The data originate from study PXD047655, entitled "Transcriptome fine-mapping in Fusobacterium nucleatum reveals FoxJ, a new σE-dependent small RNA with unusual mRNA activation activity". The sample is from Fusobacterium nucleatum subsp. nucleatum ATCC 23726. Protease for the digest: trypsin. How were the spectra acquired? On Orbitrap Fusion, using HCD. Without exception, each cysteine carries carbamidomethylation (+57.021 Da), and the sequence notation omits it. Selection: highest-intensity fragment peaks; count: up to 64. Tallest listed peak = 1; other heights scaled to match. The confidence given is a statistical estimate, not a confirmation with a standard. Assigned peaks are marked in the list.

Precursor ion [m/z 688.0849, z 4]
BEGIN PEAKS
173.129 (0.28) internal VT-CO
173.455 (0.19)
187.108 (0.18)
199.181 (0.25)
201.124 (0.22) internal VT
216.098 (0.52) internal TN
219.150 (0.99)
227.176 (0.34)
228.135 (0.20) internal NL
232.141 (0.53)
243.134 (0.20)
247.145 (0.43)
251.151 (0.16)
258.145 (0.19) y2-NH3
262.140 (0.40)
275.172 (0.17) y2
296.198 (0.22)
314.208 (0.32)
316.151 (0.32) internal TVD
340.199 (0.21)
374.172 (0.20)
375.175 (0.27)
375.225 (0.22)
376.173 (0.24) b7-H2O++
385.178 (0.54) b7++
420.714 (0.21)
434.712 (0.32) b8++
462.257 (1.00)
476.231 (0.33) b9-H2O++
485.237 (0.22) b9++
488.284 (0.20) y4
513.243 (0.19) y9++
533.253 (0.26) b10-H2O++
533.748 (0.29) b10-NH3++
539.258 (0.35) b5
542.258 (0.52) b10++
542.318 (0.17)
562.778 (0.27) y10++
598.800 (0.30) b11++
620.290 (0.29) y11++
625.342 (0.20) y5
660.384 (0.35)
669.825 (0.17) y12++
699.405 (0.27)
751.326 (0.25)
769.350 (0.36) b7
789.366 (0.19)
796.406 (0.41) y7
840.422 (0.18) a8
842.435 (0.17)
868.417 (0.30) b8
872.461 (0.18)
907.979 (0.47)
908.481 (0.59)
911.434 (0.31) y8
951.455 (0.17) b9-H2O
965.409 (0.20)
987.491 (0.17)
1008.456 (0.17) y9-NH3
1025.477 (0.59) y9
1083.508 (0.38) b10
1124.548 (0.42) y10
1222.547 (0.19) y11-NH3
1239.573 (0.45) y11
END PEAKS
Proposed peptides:
  KGDTHTEVTNLNTVDVNDGNHNVQK - very high
PTMs: none
Formula: C112H181N37O44
Precursor mass error: +1.5 ppm
Backbone bonds with an ion: 15 of 24
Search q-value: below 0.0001
Protein: Autotransporter domain-containing protein (HMPREF0397_1414, D5RDX9)
Organism: Fusobacterium nucleatum
Neutral mass: 2748.310 Da
Order not shown by the fragments: K1-H5, T6-E7, N12-T13, G19-N20, N22-V23, Q24-K25